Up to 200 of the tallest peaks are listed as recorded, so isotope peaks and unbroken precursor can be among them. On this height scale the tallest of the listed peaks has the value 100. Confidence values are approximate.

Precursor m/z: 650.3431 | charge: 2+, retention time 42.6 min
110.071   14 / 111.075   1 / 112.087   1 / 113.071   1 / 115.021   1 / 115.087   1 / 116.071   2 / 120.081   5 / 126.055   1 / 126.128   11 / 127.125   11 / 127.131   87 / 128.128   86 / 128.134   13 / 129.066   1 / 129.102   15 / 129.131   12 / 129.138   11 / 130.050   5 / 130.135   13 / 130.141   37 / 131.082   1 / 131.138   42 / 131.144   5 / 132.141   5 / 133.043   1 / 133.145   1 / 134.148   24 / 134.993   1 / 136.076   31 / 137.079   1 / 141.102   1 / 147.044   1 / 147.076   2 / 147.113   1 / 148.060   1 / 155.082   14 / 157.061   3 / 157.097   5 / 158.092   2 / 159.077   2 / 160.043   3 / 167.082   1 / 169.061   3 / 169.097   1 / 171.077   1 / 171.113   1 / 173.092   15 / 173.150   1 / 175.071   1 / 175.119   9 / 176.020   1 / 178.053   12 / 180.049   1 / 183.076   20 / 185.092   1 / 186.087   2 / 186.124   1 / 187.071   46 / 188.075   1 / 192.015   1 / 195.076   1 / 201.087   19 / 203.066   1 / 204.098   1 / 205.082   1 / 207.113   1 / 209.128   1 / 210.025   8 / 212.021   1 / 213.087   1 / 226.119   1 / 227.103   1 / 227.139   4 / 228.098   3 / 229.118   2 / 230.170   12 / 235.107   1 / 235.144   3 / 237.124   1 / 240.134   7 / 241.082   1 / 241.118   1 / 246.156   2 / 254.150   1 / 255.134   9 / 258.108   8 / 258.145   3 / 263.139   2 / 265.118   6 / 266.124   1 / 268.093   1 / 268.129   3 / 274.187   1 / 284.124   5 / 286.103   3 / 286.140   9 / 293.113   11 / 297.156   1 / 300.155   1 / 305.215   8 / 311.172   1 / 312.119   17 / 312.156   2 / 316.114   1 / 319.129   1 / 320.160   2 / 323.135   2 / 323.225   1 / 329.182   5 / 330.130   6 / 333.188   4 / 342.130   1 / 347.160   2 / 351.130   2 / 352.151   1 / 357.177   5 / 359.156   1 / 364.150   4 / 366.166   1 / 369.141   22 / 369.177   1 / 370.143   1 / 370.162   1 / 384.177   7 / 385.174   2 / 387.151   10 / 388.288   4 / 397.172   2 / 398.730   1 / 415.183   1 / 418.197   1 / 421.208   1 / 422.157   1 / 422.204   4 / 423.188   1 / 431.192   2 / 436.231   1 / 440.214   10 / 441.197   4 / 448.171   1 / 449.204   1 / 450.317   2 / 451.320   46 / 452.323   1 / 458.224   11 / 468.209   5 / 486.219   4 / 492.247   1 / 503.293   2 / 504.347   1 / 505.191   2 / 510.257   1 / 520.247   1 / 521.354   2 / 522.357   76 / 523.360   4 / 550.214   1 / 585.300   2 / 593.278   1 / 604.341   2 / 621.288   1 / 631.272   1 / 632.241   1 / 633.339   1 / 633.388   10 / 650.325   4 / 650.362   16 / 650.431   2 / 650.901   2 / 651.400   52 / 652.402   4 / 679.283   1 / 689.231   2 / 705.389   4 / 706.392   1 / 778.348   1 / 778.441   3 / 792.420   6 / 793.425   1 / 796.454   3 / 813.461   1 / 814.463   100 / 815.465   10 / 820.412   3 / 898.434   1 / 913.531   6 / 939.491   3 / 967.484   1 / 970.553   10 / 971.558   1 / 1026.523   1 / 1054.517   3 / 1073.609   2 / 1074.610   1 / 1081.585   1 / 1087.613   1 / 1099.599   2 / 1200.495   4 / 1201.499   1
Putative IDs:
1. EAEGVYEAK[+304.2071] - 99%
PTMs: a TMTpro tag on K9 | Formula: C51[13C]7H91N11[15N]2O20 | Monoisotopic mass: 1298.6679 Da | Backbone bonds with an ion: 6 of 8 | Protein's organism: Mus musculus | Measured neutral mass: 1298.672 Da
Labelled peaks:
mz,ion
126.13,reporter ion
127.13,reporter ion
127.13,reporter ion
128.13,reporter ion
128.13,reporter ion
129.10,GV-CO internal
129.13,reporter ion
129.14,reporter ion
130.14,reporter ion
130.14,reporter ion
131.14,reporter ion
131.14,reporter ion
132.14,reporter ion
133.15,reporter ion
134.15,reporter ion
136.08,Imm-Y
137.08,Imm-Y iso1
157.10,GV internal
159.08,EG-CO internal
169.06,EG-H2O internal
173.09,a2
183.08,b2-H2O
187.07,EG internal
188.08,EG internal iso1
201.09,b2
235.14,VY-CO internal
258.11,AEG internal
263.14,VY internal
265.12,YE-CO internal
266.12,YE-CO internal iso1
268.13,EGV-H2O internal
286.14,EGV internal
293.11,YE internal
305.22,intact tag
312.12,b3-H2O
320.16,GVY internal
330.13,b3
357.18,AEGV internal
359.16,a4
364.15,YEA internal
369.14,b4-H2O
370.14,b4-H2O iso1
387.15,b4
398.73,y4-H2O++
449.20,EGVY internal
451.32,y1
452.32,y1 iso1
458.22,a5
468.21,b5-H2O
486.22,b5
504.35,y2-H2O
522.36,y2
523.36,y2 iso1
631.27,b6-H2O
633.39,y3-H2O
796.45,y4-H2O
814.46,y4
815.47,y4 iso1
913.53,y5
970.55,y6
971.56,y6 iso1
1081.59,y7-H2O
1099.60,y7

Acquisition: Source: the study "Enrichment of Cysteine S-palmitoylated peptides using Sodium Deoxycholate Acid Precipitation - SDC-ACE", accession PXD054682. Species in the dataset: Acyrthosiphon pisum and Mus musculus. Recorded for this sample: material: tissue membrane protein fraction (pooled TMT mix of six tissues); tmt channels: kidney, heart, brain, liver, brown adipose tissue, white adipose tissue (2 replicates each), tissue mixture; extract: SDC-ACE enriched de-palmitoylated peptides; method: TMTpro labelling, high pH RP fractionation, Orbitrap Exploris 480, HCD; fraction: high pH fraction 04. Protein digestion was performed with trypsin. The spectra were recorded with HCD fragmentation.